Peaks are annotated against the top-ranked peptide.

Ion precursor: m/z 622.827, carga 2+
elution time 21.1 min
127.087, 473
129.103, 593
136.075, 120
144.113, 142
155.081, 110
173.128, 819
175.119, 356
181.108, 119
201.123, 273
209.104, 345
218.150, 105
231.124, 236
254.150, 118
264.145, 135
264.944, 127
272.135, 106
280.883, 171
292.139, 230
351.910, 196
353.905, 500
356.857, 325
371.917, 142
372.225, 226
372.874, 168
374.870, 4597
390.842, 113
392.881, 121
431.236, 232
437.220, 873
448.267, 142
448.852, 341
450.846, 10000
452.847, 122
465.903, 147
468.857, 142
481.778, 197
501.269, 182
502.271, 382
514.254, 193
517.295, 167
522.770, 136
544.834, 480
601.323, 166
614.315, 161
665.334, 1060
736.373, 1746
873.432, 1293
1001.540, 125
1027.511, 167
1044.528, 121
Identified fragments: {"immonium Y": 136.075, "a2+": 173.128, "y1+": 175.119, "b2+": 201.123, "y2-NH3+": 272.135, "b3+": 372.225, "y4+": 431.236, "y8++": 437.220, "y5+": 502.271, "y9-NH3++": 514.254, "y9++": 522.770, "precursor-NH3++": 614.315, "y6+": 665.334, "y7+": 736.373, "y8+": 873.432, "y9-NH3+": 1027.511, "y9+": 1044.528}
Best candidate: SIK[+43.0058]HAYAAANR
ID confidence: 90%
PTMs: carbamylation on K3 | Formula: C53H85N19O16 | Calculated mass: 1243.6422 Da | Matched intensity: 28% | Backbone bonds with an ion: 7 of 10 | Protein match: Pyruvate carboxylase (PTSG_12562, F2UEH3) | Residues the ladder does not order: S1-I2, A8-N10

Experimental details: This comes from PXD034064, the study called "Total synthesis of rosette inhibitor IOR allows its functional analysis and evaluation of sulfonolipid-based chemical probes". Protease for the digest: trypsin.